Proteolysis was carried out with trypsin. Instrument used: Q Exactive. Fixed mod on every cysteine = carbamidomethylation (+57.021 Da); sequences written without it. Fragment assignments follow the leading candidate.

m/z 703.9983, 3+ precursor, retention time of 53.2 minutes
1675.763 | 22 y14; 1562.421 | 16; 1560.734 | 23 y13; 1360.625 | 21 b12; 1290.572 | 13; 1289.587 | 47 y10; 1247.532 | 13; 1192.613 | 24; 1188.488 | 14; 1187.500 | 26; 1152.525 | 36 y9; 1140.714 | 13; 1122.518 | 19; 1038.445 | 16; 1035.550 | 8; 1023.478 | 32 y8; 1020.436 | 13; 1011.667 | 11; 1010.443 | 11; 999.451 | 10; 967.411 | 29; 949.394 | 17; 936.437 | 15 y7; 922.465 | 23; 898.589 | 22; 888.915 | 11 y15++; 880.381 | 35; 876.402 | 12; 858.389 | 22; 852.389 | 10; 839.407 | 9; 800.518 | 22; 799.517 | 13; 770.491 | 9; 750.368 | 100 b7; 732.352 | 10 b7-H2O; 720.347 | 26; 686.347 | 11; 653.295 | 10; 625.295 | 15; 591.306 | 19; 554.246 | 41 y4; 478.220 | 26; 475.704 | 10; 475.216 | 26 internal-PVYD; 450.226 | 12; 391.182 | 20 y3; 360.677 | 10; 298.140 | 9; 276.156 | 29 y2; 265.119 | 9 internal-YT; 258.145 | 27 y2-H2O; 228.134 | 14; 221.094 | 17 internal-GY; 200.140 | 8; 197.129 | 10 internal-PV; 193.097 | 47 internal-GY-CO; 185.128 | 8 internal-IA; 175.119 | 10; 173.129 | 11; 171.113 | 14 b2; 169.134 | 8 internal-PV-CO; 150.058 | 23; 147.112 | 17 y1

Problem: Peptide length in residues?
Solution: A total of 18 residues.

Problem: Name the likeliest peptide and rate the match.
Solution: LGYTN(deam)SIAHESWPVYDEK - fairly high